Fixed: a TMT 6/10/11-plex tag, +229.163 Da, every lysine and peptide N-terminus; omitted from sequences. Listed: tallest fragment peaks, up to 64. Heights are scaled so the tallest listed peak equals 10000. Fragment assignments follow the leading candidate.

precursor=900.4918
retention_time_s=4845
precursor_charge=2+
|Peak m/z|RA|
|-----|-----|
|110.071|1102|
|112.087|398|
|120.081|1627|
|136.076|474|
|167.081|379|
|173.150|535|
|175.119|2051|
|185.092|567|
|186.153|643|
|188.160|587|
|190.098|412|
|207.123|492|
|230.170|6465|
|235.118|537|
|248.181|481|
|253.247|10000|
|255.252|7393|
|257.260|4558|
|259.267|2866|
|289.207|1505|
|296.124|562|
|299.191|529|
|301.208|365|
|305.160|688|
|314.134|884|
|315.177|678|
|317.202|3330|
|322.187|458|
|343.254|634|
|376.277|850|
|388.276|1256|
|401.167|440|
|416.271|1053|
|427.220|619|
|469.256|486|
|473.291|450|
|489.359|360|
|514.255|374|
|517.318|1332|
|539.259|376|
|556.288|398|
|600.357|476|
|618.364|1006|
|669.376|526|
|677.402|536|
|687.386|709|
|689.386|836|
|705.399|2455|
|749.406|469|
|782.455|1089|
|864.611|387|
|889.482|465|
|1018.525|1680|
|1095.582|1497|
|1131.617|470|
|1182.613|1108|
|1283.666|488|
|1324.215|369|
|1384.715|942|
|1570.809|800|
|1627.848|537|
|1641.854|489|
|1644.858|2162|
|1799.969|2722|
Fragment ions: imm. R-NH3 at 112.087 | imm. F at 120.081 | y1 at 175.119 | cleaved tag at 230.170 | a1 at 289.207 | int PSE-H2O at 296.124 | y2-NH3 at 305.160 | int PSE at 314.134 | b1 at 317.202 | y2 at 322.187 | a2 at 388.276 | int SPSE at 401.167 | b2 at 416.271 | int PSEL at 427.220 | y3 at 469.256 | b3 at 517.318 | y4-NH3 at 539.259 | y4 at 556.288 | b4-H2O at 600.357 | b4 at 618.364 | y5 at 669.376 | a5 at 677.402 | b5-H2O at 687.386 | b5 at 705.399 | y6 at 782.455 | b7 at 889.482 | b8 at 1018.525 | y9 at 1095.582 | b9 at 1131.617 | y10 at 1182.613 | y11 at 1283.666 | y12 at 1384.715 | prec at 1799.969
Candidate: SVTTSPSELLSFFR (confident)
Molecular formula: C79[13C]4H131N18[15N]O25; Bonds covered: 12 of 13; Residues the ladder does not order: P6-S7

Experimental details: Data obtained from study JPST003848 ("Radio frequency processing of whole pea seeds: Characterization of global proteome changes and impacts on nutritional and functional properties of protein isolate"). The sample was taken from Lathyrus oleraceus subsp. oleraceus. Conditions of this sample: material: seed protein isolate. The protease used was trypsin. The spectra were recorded on Q Exactive.